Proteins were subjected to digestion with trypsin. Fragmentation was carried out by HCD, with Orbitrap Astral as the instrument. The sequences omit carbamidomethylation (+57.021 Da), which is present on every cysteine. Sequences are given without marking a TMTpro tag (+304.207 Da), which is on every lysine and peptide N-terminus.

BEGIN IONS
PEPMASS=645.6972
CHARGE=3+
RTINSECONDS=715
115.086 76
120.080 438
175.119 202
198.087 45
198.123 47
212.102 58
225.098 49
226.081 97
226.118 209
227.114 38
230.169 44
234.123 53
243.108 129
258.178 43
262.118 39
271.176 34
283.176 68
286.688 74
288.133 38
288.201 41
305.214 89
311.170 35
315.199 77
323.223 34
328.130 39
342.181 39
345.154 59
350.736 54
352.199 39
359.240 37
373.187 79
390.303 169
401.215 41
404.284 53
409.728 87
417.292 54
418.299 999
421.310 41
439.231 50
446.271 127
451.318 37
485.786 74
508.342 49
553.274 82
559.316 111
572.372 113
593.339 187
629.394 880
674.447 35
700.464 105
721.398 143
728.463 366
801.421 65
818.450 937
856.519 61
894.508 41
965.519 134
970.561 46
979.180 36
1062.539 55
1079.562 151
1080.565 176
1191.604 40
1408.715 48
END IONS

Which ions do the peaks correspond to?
{"175.119": "y1+", "288.201": "y2+", "359.240": "y3+", "446.271": "y4+", "593.339": "y5+", "721.398": "y6+", "818.450": "y7+", "409.728": "y7++", "965.519": "y8+", "1079.562": "y9+", "418.299": "b1+", "572.372": "b3+", "629.394": "b4+", "728.463": "b5+", "856.519": "b6+", "970.561": "b7+", "271.176": "y2-NH3+", "352.199": "y6-H2O++", "801.421": "y7-NH3+", "401.215": "y7-NH3++", "1062.539": "y9-NH3+", "390.303": "a1+", "700.464": "a5+", "198.123": "PQ-CO internal", "212.102": "PGG internal", "226.118": "PQ internal", "234.123": "NF-CO internal", "243.108": "QN internal", "262.118": "NF internal", "311.170": "PGGV internal", "373.187": "FPQ internal", "439.231": "PGGVQ internal", "553.274": "PGGVQN internal", "120.080": "Imm-F", "305.214": "tag ion", "1080.565": "y9+ M+1"}

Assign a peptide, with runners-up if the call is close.
LPGGVQNFPQFSALR (99%)

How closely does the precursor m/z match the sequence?
Expected m/z 645.6972; deviation -0.1 ppm.

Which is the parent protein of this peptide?
E3 ubiquitin-protein ligase HUWE1 (HUWE1, Q7Z6Z7), residues 1226 to 1240.

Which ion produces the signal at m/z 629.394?
The ion b4+ gives the peak at m/z 629.394; it corresponds to the first 4 residues (LPGG), charge 1+.

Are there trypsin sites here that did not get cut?
None.